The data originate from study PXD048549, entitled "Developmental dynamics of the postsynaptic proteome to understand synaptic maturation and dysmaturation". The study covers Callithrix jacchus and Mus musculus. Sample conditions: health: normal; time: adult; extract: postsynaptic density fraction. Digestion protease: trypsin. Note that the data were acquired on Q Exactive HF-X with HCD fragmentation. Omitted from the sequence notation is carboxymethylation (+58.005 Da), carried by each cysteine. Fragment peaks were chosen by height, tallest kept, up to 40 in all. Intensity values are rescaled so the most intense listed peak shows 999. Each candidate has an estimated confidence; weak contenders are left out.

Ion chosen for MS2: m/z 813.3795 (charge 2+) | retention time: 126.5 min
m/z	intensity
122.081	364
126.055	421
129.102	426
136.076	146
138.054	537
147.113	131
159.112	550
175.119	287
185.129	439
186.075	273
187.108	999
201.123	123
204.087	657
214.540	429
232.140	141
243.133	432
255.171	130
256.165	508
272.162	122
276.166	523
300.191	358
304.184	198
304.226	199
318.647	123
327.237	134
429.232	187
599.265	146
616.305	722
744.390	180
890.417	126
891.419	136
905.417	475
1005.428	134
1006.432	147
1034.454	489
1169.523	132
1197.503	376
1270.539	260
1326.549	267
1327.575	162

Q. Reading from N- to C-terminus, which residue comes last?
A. Arginine (R)

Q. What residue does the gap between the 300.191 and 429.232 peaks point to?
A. The interval measures 129.041 and matches glutamate (E), residue mass 129.043.

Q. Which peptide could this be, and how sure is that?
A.
1) SVIEYECKPNETR (confident)

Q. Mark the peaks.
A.
mz,ion
136.076,Y immonium
159.112,a2
175.119,y1
187.108,b2
243.133,internal IE
276.166,y2
300.191,b3
429.232,b4
599.265,y9^2
616.305,y5
744.390,y6
905.417,y7
1034.454,y8
1197.503,y9
1326.549,y10